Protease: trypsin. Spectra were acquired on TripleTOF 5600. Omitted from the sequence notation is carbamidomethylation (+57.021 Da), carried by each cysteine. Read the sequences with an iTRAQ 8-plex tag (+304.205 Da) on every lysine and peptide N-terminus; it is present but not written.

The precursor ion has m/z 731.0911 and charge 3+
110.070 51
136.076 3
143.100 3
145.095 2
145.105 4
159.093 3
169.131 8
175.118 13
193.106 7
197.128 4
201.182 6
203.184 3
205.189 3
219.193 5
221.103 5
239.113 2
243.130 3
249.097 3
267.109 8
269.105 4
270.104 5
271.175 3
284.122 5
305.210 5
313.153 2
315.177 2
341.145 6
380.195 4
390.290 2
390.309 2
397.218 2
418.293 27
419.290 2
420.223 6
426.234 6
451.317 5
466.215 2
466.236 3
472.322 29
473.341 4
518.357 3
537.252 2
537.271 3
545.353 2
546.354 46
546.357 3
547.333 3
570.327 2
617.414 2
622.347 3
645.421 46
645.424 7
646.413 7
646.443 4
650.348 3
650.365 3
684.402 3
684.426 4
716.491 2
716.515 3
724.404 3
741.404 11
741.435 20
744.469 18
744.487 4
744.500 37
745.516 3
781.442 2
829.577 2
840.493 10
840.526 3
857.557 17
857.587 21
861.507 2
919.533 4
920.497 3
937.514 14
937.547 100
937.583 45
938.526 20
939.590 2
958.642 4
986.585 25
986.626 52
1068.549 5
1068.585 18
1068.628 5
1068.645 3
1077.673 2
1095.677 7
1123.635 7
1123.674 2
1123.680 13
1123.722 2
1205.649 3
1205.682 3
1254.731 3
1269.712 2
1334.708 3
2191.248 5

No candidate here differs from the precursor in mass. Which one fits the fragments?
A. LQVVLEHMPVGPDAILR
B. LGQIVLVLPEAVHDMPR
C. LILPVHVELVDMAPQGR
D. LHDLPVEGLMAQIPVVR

A, i.e. LQVVLEHMPVGPDAILR. Looking at matched b and y ions, we get 18 for A, 2 for B, 2 for C and 2 for D.

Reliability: 0.99
Interpreted peaks:
* 110.070 = Imm-H
* 175.118 = y1
* 197.128 = int PV
* 239.113 = int EH-CO
* 249.097 = int EH-H2O
* 267.109 = int EH
* 269.105 = int HM
* 271.175 = y2-NH3
* 284.122 = int PDA
* 341.145 = int GPDA
* 380.195 = int LEH
* 390.309 = a1
* 418.293 = b1
* 472.322 = y4
* 518.357 = a2
* 537.271 = int PVGPDA
* 546.354 = b2
* 570.327 = y5-NH3
* 645.424 = b3
* 684.402 = y6
* 724.404 = y13(2+)
* 741.435 = y7
* 744.487 = b4
* 829.577 = a5
* 840.493 = y8
* 857.587 = b5
* 919.533 = y9-H2O
* 937.547 = y9
* 986.626 = b6
* 1068.585 = y10
* 1095.677 = a7
* 1123.680 = b7
* 1205.649 = y11
* 1254.731 = b8
* 1334.708 = y12
* 2191.248 = precursor